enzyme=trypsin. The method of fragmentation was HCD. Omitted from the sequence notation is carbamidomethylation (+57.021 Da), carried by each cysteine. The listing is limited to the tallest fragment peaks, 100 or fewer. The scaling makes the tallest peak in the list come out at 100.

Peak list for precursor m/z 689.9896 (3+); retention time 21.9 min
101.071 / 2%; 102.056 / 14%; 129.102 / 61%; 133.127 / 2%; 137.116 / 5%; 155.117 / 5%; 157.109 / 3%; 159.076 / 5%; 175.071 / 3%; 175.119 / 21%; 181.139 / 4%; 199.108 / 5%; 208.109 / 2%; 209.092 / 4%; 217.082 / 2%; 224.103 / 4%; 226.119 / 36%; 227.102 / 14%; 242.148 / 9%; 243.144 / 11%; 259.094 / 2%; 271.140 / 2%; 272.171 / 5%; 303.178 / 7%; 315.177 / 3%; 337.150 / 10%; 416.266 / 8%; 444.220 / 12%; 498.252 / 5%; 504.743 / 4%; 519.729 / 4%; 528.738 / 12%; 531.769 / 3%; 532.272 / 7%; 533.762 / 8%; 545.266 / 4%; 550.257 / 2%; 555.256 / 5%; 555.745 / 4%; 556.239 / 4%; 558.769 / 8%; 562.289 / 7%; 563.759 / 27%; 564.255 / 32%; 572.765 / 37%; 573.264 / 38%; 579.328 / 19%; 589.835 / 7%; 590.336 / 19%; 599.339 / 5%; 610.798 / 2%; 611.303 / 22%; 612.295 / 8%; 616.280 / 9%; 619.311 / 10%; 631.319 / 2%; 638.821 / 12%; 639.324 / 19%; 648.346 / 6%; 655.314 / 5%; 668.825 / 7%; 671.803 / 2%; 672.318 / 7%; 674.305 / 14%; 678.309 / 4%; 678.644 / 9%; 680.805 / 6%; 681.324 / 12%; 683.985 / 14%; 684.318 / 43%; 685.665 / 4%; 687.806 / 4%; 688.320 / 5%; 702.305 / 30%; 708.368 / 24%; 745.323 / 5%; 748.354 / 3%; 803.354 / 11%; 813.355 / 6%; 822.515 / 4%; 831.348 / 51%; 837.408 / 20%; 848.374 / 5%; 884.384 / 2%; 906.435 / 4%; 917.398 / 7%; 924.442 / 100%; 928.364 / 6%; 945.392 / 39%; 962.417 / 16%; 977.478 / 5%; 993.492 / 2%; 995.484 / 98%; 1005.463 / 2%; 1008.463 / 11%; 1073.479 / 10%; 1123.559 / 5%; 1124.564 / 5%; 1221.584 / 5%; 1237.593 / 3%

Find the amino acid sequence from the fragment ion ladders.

For the precursor at m/z 689.9896 in charge state 3+, the neutral mass is 2066.947 Da.

y ladder as read from the C-terminus, with water plus a proton (19.018) as the base:
y1 175.119: +156.101 = R
y2 303.178: +128.059 = Q
y3 416.266: +113.088 = L/I
y4 579.328: +163.062 = Y
y5 708.368: +129.040 = E
y6 837.408: +129.040 = E
y7 924.442: +87.034 = S
y8 995.484: +71.042 = A
From the final y ion to the full peptide (MH+): 1072.47 = an unread stretch

Series: b; read from: N-terminus; start: a proton (1.007):
b? 315.177: +314.170 = a gap that may be K + W (this step gives no order)
b? 444.220: +129.043 = E
b? 573.264: +129.044 = E
b? 702.305: +129.041 = E
b? 831.348: +129.043 = E
b? 945.392: +114.044 = N
b? 1073.479: +128.087 = K

These singly charged ions give only part of the sequence: (314.170 Da)EEEENKASEEYLQR. Any L could be I.

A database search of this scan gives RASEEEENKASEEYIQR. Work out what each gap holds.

314.170: RAS, 314.170 by calculation
Total: 2066.950 Da calculated, 2066.947 Da from the precursor.

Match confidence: 99%
Assignments: 101.071 is Q immonium; 102.056 is E immonium; 157.109 is y1-H2O; 159.076 is internal AS; 175.119 is y1; 217.082 is internal SE; 242.148 is internal IQ; 243.144 is internal NK; 259.094 is internal EE; 303.178 is y2; 315.177 is b3; 416.266 is y3; 444.220 is b4; 528.738 is b9-NH3++; 545.266 is a5; 555.256 is b5-H2O; 556.239 is b5-NH3; 562.289 is y9++; 563.759 is b10-H2O++; 564.255 is b10-NH3++; 572.765 is b10++; 573.264 is b5; 579.328 is y4; 610.798 is y10-NH3++; 616.280 is b11++; 619.311 is y10++; 671.803 is b12-H2O++; 674.305 is a6; 680.805 is b12++; 683.985 is prec-H2O+++; 684.318 is prec-NH3+++; 702.305 is b6; 708.368 is y5; 745.323 is b13++; 748.354 is y12++; 803.354 is a7; 831.348 is b7; 837.408 is y6; 906.435 is y7-H2O; 917.398 is a8; 924.442 is y7; 928.364 is b8-NH3; 945.392 is b8; 977.478 is y8-H2O; 995.484 is y8; 1073.479 is b9